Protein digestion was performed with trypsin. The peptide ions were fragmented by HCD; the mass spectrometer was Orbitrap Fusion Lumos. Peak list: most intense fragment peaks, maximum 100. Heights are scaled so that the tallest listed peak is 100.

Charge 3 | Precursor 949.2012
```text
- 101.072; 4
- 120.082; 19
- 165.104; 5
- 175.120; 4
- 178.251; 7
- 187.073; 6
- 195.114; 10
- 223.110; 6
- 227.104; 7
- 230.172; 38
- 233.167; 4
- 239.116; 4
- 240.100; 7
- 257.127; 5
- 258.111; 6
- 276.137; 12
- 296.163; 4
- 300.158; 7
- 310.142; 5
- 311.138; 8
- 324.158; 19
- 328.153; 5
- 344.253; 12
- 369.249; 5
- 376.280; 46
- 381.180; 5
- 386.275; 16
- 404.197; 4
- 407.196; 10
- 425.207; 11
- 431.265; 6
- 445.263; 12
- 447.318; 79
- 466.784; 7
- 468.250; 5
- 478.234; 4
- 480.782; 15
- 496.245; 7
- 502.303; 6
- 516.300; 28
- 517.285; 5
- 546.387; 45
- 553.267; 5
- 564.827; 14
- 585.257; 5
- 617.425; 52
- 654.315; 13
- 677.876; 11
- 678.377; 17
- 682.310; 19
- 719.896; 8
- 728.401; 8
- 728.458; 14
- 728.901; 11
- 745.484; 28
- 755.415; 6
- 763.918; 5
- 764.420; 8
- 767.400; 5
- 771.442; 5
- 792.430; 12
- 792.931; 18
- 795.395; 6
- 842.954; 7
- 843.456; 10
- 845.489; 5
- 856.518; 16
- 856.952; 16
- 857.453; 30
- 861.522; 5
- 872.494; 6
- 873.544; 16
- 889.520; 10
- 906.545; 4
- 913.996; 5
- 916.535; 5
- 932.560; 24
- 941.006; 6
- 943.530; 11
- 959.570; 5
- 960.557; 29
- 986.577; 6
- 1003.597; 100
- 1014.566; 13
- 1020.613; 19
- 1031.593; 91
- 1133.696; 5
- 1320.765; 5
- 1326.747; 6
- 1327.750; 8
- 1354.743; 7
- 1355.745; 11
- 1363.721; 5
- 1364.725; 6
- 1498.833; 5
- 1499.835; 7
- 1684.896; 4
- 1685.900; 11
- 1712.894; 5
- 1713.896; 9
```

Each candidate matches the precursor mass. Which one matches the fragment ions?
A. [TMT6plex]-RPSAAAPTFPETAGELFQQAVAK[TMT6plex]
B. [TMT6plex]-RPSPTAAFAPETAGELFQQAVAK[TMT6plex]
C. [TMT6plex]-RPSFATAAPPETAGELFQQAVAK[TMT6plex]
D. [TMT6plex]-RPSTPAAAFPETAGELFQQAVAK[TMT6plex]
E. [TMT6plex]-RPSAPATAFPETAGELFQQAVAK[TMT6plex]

Answer: C
Matched b and y ions stand at 17 for A, 17 for B, 24 for C, 17 for D and 17 for E.

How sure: 99%
Ion assignments: y1 = 376.280, y2 = 447.318, y3 = 546.387, y4 = 617.425, y5 = 745.484, y6 = 873.544, y7 = 1020.613, y8 = 1133.696, y16^2 = 943.530, b1 = 386.275, b6 = 889.520, b6^2 = 445.263, b7 = 960.557, b7^2 = 480.782, b8 = 1031.593, b8^2 = 516.300, b9^2 = 564.827, b11 = 1354.743, b11^2 = 677.876, b12^2 = 728.401, b13^2 = 763.918, b14^2 = 792.430, b15 = 1712.894, b15^2 = 856.952, y5-17 = 728.458, y6-17 = 856.518, y7-17^2 = 502.303, b5-17 = 771.442, b6-17 = 872.494, b8-17 = 1014.566, a6 = 861.522, a7 = 932.560, a8 = 1003.597, a11 = 1326.747, a15 = 1684.896, internal GE = 187.073, internal PP = 195.114, internal PE = 227.104, internal AGE-18 = 240.100, internal QQ = 257.127, internal AGE = 258.111, internal FQ = 276.137, internal GEL = 300.158, internal PET-18 = 310.142, internal PPE = 324.158, internal PET = 328.153, internal FQQ = 404.197, internal SFAT = 407.196, internal PPET = 425.207, internal PPETA = 496.245, internal LFQQ = 517.285, internal PPETAG = 553.267, internal PETAGE = 585.257, immonium Q = 101.072, immonium F = 120.082, cleaved tag = 230.172, b11^2 iso1 = 678.377, b12^2 iso1 = 728.901, b13^2 iso1 = 764.420, b14^2 iso1 = 792.931, b15^2 iso1 = 857.453, a11 iso1 = 1327.750, b11 iso1 = 1355.745, b15 iso1 = 1713.896